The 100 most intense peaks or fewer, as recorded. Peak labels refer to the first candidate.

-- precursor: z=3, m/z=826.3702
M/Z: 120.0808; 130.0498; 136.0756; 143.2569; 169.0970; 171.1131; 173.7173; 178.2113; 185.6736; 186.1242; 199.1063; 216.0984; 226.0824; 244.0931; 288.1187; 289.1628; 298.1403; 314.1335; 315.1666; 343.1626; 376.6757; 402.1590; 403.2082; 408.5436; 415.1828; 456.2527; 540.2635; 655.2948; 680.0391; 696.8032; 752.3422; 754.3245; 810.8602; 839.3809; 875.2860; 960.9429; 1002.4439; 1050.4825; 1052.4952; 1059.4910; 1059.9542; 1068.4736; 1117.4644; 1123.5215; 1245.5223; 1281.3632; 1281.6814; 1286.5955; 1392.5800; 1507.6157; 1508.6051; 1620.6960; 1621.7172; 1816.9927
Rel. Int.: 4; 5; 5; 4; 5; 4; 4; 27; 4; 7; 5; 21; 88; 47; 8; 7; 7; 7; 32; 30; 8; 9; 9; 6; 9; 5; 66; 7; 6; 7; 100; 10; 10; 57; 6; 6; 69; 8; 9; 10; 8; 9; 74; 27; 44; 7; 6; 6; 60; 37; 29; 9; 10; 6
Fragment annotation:
120.0808  imm F
130.0498  b1
136.0756  imm Y
216.0984  a2
226.0824  b2-H2O
244.0931  b2
288.1187  internal-TGE
289.1628  y2
315.1666  a3
343.1626  b3
376.6757  y6++
403.2082  y3
540.2635  y4
655.2948  y5
696.8032  y11++
752.3422  y6
754.3245  y12++
810.8602  y13++
839.3809  y7
1002.4439  y8
1068.4736  b10-NH3
1117.4644  y9
1245.5223  y10
1392.5800  y11
1507.6157  y12
1620.6960  y13
Best candidate: (+42.01)-SNVNTGELLDFQDYSPDHNNR (0.99)
Modified residues: acetylation on the N-terminus
Monoisotopic mass: 2476.0891 Da
Explained intensity: 77%
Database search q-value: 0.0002
Protein's organism: Trichoplusia ni
Order taken from the database: N4-L8, N20-R21

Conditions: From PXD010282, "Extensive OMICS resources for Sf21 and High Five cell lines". The study covers Spodoptera frugiperda and Trichoplusia ni. Proteins were proteolysed with trypsin. Fragment peaks have been charge-reduced to 1+ wherever their charge could be determined.